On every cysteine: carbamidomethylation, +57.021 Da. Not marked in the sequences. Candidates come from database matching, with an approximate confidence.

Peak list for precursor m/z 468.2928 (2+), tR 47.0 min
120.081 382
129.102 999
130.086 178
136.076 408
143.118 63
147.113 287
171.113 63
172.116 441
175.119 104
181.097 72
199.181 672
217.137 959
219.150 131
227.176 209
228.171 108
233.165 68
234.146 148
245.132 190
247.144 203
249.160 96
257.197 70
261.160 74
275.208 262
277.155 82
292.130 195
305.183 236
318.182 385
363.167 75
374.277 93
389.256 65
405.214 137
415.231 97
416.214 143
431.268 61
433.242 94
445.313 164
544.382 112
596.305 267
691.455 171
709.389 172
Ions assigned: y1 +K = 147.113, y2 +K = 275.208, y3 +V = 374.277, y4 +A = 445.313, y5 +V = 544.382, y6 +F = 691.455, b2 +ML = 245.132, y1-H2O = 129.102, y1-NH3 = 130.086, y2-H2O = 257.197, a2 = 217.137, int. FVA = 318.182, int. LFVA = 431.268, imm(F) = 120.081
Candidate peptides:
1. MLFVAVKK [very strong]
Modified residues: none | Elemental formula: C45H78N10O9S | Precursor error: +3.9 ppm | Cleavages seen: 6 of 7 | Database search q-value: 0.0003 | From protein: peptidylprolyl isomerase (TDE_1658, Q73M52) | Protein positions: 192-199 | Protein's organism: Treponema denticola | Order not shown by the fragments: M1-L2
Probable co-eluting peptide: LLIYQASK (2+, m/z 468.28): b2 = 227.176, y2 = 234.146, y3 = 305.183, y4 = 433.242, y5 = 596.305, y6 = 709.389

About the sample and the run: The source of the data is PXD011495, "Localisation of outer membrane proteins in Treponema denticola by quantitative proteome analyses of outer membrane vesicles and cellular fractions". Species: Treponema denticola ATCC 35405. Conditions of this sample: strain: ATCC 35405. enzyme=trypsin. Peptides were fragmented with HCD and the spectra were recorded on Q Exactive.